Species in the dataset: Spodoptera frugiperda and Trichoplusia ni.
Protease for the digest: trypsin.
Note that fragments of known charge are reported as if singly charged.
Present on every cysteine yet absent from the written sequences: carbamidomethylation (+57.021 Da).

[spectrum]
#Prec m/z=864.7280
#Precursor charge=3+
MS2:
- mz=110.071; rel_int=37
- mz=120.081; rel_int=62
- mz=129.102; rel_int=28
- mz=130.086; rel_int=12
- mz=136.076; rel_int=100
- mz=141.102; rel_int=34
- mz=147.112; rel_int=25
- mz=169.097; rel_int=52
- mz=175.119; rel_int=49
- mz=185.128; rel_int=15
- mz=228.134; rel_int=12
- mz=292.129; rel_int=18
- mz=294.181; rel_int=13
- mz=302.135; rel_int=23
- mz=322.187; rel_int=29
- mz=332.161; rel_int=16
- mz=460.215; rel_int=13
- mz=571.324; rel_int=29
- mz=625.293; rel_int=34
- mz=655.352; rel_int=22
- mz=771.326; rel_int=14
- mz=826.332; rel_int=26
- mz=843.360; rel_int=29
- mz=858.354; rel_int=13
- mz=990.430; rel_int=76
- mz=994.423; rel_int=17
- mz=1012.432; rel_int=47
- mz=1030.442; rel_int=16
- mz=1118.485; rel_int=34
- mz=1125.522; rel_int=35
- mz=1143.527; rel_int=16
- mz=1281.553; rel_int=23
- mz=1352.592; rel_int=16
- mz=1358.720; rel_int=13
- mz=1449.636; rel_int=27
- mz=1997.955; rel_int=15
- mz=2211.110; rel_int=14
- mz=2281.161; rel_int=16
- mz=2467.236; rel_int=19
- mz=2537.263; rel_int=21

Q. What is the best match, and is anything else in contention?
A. EFDELHSATIPAYQFW(+31.99)SSEFR
P(correct): 90%

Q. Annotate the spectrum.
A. {"Y immonium": 136.076, "y7": 990.430, "F immonium": 120.081, "int(PA)": 169.097, "y1": 175.119, "b9-H2O": 1012.432, "H immonium": 110.071, "b10-H2O": 1125.522, "y5": 625.293, "y8": 1118.485, "int(PA-CO)": 141.102, "y6": 843.360, "y2": 322.187, "y11": 1449.636, "y6-NH3": 826.332, "y9": 1281.553, "int(YQ)": 292.129, "y10": 1352.592, "int(PAY)": 332.161, "b9": 1030.442, "b10": 1143.527, "b6": 771.326, "int(PAYQ)": 460.215, "b7": 858.354}

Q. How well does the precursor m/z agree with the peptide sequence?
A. By calculation the m/z is 864.7274, which means an error of +0.7 ppm.

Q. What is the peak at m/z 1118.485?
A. Peak m/z 1118.485 -> y8: the last 8 residues (QFWSSEFR), charge 1+.

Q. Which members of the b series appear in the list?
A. b6, b7, b9 and b10.

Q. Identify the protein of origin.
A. Teneurin-a isoform X1 (LOC118263928, A0A9R0E9L7, Spodoptera frugiperda), residues 430 to 450; the same sequence is also encoded elsewhere (other genes: 1).